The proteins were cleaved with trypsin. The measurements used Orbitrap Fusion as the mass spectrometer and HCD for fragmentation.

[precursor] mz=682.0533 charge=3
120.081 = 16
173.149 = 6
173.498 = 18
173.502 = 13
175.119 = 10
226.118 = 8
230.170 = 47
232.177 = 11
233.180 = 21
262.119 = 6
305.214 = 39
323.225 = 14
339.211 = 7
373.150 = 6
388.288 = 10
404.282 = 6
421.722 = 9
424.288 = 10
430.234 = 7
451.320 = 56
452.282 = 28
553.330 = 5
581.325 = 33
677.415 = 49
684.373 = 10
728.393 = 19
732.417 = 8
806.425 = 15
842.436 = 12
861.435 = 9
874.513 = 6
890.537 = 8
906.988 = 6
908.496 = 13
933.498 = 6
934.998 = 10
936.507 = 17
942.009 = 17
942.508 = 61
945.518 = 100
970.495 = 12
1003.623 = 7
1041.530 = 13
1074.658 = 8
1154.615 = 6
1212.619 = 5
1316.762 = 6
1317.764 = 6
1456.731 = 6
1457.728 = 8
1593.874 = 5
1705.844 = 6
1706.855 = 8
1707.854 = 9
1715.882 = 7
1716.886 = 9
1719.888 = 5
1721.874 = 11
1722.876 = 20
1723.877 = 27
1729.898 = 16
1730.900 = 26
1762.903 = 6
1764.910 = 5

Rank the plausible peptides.
[+304.2071]-FEFNQALGRPEK[+304.2071]
ID confidence: 0.99

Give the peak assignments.
120.081 F immonium; 305.214 intact tag; 339.211 y3 2+; 424.288 a1; 451.320 y1; 452.282 b1; 553.330 a2; 581.325 b2; 677.415 y3; 684.373 b9 2+; 728.393 b3; 732.417 y10 2+; 842.436 b4; 890.537 y5; 970.495 b5; 1003.623 y6; 1041.530 b6; 1074.658 y7; 1154.615 b7; 1316.762 y9; 1317.764 y9 isotope

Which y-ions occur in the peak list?
y1, y3, y5, y6, y7, y9 and y10.

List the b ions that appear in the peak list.
b1, b2, b3, b4, b5, b6, b7 and b9.

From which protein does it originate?
Ubiquitin carboxyl-terminal hydrolase 25 (Usp25, A0A8I5ZPF8), residues 378 to 389.